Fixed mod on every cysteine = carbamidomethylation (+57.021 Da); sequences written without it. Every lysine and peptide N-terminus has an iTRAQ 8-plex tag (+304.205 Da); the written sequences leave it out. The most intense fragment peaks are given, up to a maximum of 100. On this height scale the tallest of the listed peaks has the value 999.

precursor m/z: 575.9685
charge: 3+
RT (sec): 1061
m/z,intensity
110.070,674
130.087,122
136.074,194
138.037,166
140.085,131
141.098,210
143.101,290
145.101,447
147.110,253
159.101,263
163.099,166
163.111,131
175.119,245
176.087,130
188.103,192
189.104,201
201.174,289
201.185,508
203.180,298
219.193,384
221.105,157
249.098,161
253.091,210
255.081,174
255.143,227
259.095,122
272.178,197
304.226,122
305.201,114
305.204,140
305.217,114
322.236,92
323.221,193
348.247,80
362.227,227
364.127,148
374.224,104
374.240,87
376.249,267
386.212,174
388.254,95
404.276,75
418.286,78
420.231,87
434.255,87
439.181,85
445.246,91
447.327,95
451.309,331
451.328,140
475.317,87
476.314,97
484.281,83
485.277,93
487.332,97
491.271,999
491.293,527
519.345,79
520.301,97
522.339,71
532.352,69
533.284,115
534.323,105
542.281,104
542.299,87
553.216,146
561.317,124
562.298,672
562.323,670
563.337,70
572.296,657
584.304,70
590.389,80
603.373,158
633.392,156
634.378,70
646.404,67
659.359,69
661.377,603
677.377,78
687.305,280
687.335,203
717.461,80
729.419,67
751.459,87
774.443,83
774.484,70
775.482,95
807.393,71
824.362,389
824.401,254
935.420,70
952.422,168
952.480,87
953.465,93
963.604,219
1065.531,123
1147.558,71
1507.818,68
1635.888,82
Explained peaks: y1 = 175.119; y3 = 386.212; y4 = 572.296; y7 = 952.422; y8 = 1065.531; b1 = 376.249; b2 = 491.271; b3 = 562.323; b4 = 661.377; b7++ = 520.301; y2-NH3 = 255.143; y7-NH3 = 935.420; y9-NH3 = 1147.558; a3 = 534.323; a4 = 633.392; internal HDWN = 553.216; imm H = 110.070
Peptide candidates: {"AN[+0.9840]AVIQHDWNPR": "99%"}
Modified residues: deamidation on N2 | Molecular formula: C69[13C]7H116N23[15N]O22 | Share of listed intensity explained: 29% | Backbone bonds with an ion: 9 of 11 | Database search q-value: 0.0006 | Protein match: Mitochondrial outer membrane protein porin (Ahy_A03g010952, A0A445DP69) | Location: 296-307 | Stretches of unproven order: Q6-H7, N10-P11

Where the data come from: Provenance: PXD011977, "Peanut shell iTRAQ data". The sample material stems from Arachis hypogaea. Sample conditions: run type: fraction series; material: shell; extract: high-pH reversed-phase peptide fraction; itraq channels: mixed treatment conditions. The peptides result from digestion with trypsin. Spectra from TripleTOF 5600.